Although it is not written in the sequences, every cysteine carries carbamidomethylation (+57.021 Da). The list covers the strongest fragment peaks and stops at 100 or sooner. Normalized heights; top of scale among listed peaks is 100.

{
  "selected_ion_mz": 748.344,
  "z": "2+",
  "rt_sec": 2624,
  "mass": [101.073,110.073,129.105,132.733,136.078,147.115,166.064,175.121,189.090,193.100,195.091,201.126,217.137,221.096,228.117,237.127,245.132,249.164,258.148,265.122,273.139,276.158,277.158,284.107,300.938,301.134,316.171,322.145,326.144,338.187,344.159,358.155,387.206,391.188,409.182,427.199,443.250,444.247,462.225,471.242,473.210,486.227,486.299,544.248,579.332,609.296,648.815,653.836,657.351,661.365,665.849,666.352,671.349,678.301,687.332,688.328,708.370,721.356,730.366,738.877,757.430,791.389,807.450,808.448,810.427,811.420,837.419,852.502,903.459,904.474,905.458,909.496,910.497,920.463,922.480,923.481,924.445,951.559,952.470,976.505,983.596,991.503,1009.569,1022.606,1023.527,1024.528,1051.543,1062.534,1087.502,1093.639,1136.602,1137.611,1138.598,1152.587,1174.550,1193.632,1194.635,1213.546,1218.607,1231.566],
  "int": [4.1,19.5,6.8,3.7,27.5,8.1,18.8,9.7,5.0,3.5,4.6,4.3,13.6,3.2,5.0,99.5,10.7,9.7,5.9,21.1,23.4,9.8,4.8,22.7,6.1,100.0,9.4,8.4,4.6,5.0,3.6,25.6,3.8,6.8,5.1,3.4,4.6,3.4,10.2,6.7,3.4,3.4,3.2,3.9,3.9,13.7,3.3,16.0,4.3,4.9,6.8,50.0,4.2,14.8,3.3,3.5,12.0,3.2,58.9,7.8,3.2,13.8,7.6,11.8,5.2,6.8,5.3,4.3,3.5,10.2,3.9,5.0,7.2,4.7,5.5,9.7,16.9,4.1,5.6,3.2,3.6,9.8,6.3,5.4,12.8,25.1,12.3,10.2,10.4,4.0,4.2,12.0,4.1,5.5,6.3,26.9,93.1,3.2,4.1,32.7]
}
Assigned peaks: {"129.105": "y1-H2O", "136.078": "imm. Y", "147.115": "y1", "237.127": "a2", "258.148": "y2-H2O", "265.122": "b2", "276.158": "y2", "322.145": "b3", "391.188": "y3", "409.182": "b4", "462.225": "y4", "609.296": "y5", "708.370": "y6", "837.419": "y7", "924.445": "y8", "1087.502": "y9", "1174.550": "y10", "1213.546": "y11-H2O", "1231.566": "y11"}
Rank 1: TYGSYSEVFADEK (secure)
Modifications: none; Formula: C67H94N14O25; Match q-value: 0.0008; Neutral mass: 1494.673 Da
Apparently also in the isolation window: YHGLTDVEQIYR, 2+, precursor 747.38. Ions: y1 175.121, b2 301.134, y2 338.187, b3 358.155, b4 471.242, y4 579.332, y6 807.450, y7 922.480, y8 1023.527, y10 1193.632

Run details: Recorded for this sample: material: bacterial cells; medium: meat simulation medium; time: exponential growth phase. For digestion, trypsin was used. The instrument in this experiment was Q Exactive HF-X; ions were fragmented by HCD.